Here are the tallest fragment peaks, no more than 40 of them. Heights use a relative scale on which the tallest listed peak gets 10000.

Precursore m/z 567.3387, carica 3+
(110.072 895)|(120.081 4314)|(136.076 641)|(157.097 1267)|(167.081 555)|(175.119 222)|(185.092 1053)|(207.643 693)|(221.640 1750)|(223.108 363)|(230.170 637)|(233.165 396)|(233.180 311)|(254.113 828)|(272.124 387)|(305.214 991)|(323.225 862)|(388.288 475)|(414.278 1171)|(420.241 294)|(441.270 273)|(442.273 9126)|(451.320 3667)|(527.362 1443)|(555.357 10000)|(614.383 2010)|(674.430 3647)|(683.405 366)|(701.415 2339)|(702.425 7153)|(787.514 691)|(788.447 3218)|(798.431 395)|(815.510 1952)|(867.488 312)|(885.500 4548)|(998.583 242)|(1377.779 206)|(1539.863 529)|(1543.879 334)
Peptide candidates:
1. (+304.21)-HLFLPSSYK(+304.21) | 0.99
Theoretical neutral mass: 1698.9954 Da | Precursor mass error: -0.7 ppm | Intensity explained: 92% | Backbone bonds with an ion: 8 of 8 | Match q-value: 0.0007 | Protein match: Apolipoprotein B-100 (APOB, A0A9F3QUS3) | Stretches of unproven order: none
Marked peaks:
110.072  H immonium
120.081  F immonium
136.076  Y immonium
157.097  internal-PS-CO
167.081  internal-PS-H2O
185.092  internal-PS
221.640  b1++
254.113  internal-PSS-H2O
272.124  internal-PSS
305.214  cleaved tag
414.278  a1
442.273  b1
451.320  y1
527.362  a2
555.357  b2
614.383  y2
674.430  a3
683.405  y3-H2O
701.415  y3
702.425  b3
787.514  a4
788.447  y4
815.510  b4
867.488  y5-H2O
885.500  y5
998.583  y6

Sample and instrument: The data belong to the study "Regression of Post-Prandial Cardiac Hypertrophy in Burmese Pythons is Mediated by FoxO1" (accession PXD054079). Taxonomy: Python bivittatus. Recorded for this sample: material: heart ventricle tissue; mixed: pooled feeding timepoints (TMT multiplex). Proteins were proteolysed with trypsin. The instrument was Q Exactive HF-X. The peak lists were processed by MaxQuant, which moves fragments of known charge to their 1+ m/z.